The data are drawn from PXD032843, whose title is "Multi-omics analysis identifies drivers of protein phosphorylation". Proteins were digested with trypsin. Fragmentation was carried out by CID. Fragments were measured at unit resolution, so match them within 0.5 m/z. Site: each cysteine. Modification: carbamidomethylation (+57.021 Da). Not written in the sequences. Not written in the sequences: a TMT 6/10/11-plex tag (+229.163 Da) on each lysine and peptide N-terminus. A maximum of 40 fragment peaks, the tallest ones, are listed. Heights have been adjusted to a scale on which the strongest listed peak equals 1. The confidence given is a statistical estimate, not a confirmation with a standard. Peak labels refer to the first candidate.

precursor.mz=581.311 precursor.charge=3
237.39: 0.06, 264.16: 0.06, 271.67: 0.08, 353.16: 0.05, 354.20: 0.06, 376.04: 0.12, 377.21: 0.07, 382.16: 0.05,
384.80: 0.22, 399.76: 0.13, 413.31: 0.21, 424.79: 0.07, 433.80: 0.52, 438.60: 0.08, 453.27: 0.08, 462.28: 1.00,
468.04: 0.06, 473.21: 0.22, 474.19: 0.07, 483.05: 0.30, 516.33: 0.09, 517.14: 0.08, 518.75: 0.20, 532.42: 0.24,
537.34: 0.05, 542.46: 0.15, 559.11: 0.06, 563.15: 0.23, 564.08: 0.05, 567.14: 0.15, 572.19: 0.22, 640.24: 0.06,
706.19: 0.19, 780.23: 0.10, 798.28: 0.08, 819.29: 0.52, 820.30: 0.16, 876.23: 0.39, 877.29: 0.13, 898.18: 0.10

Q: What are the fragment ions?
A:
376.04 → y1 +K
473.21 → y2 +P
640.24 → y3 +S[Phospho]
433.80 → y5^2 +PE
462.28 → y6^2 +G
518.75 → y7^2 +L
559.11 → b3 +ESL
706.19 → b4 +F
819.29 → b5 +L
876.23 → b6 +G
438.60 → b6^2
271.67 → y3-H3PO4^2
384.80 → y5-H3PO4^2
413.31 → y6-H3PO4^2
453.27 → y6-H2O^2
474.19 → y2 isotope
820.30 → b5 isotope
877.29 → b6 isotope

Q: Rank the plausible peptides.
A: ESLFLGPES[Phospho]PK 0.99